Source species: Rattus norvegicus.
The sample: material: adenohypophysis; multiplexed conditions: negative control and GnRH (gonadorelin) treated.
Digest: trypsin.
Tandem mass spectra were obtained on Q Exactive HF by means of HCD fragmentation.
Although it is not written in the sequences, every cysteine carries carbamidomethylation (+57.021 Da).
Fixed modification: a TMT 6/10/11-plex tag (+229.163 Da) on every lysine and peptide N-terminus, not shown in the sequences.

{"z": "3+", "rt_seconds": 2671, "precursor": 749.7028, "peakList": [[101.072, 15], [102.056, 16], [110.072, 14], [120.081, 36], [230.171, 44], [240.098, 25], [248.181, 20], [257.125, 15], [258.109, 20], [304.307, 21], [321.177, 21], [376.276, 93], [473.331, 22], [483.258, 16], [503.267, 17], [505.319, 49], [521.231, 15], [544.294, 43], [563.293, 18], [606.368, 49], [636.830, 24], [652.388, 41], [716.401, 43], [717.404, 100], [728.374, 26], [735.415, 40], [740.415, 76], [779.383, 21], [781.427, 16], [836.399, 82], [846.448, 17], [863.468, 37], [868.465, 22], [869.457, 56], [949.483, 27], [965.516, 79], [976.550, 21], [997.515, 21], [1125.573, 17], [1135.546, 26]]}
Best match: ASDFEGIADM(ox)PSEFEK 0.99
PTMs: oxidation on M10; Chemical formula: C93[13C]8H153N19[15N]2O34S; Explained intensity: 45%
Marked peaks: 376.276: y1; 505.319: y2; 652.388: y3; 781.427: y4; 868.465: y5; 965.516: y6; 483.258: y6^2; 503.267: b3; 779.383: b5; 836.399: b6; 949.483: b7; 1135.546: b9; 728.374: parent-CH4SO^3; 102.056: E immonium; 120.081: F immonium; 230.171: whole tag